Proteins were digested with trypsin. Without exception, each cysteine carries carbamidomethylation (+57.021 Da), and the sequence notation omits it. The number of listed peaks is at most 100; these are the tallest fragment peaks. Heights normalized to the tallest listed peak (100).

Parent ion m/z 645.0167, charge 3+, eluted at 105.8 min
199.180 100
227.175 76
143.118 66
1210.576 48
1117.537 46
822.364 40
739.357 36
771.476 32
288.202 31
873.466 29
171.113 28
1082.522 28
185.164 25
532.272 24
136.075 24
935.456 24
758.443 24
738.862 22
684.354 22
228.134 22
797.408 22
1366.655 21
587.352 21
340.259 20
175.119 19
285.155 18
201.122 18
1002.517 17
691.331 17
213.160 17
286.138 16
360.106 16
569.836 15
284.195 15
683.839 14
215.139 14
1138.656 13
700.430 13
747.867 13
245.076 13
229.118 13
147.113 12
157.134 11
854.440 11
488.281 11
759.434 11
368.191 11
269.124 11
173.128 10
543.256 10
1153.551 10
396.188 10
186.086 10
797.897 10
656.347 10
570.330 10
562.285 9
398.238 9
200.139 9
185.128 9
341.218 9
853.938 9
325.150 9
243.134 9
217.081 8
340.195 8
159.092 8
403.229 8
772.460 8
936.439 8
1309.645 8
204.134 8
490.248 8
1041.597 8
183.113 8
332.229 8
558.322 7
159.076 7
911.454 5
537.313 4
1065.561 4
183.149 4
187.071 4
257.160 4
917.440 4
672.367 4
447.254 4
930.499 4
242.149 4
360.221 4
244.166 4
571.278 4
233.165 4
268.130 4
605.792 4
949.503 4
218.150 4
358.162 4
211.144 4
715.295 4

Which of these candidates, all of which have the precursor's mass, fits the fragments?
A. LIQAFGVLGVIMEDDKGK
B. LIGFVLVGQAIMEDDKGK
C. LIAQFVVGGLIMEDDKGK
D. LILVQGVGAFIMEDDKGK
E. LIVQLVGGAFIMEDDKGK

D. Matched b and y ions by option: 10 for A, 11 for B, 11 for C, 20 for D and 16 for E.

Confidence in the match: 0.90
What each peak is:
- 147.113: y1
- 199.180: a2
- 204.134: y2
- 227.175: b2
- 228.134: int(VGA)
- 285.155: int(VQG)
- 332.229: y3
- 340.259: b3
- 341.218: int(LVQ)
- 360.106: int(EDD)
- 398.238: int(LVQG)
- 447.254: y4
- 562.285: y5
- 605.792: y11++
- 683.839: y13++
- 691.331: y6
- 738.862: y14-H2O++
- 739.357: y14-NH3++
- 747.867: y14++
- 797.408: y15++
- 822.364: y7
- 853.938: y16++
- 854.440: y16++ M+1
- 917.440: y8-H2O
- 935.456: y8
- 1082.522: y9
- 1153.551: y10
- 1210.576: y11
- 1309.645: y12
- 1366.655: y13